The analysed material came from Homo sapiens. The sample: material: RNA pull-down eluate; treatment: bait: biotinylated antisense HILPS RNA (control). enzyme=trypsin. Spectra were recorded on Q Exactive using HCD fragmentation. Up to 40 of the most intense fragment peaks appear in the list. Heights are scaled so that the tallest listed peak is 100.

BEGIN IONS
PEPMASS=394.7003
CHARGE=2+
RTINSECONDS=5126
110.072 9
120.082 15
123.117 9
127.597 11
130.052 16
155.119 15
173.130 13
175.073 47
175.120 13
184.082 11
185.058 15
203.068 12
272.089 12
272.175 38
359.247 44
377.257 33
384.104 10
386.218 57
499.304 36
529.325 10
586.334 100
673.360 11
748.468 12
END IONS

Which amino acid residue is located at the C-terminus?
The residue is arginine (R).

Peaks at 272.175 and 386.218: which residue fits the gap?
With a residue mass of 114.043, asparagine (N) matches the gap of 114.043.

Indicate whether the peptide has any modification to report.
No, none to report.

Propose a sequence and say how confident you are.
DSSINPR [confident, 99%]

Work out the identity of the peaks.
586.334: y5, 386.218: y3, 175.073: a2, 272.175: y2, 499.304: y4, 185.058: b2-H2O, 175.120: y1, 272.089: b3-H2O, 203.068: b2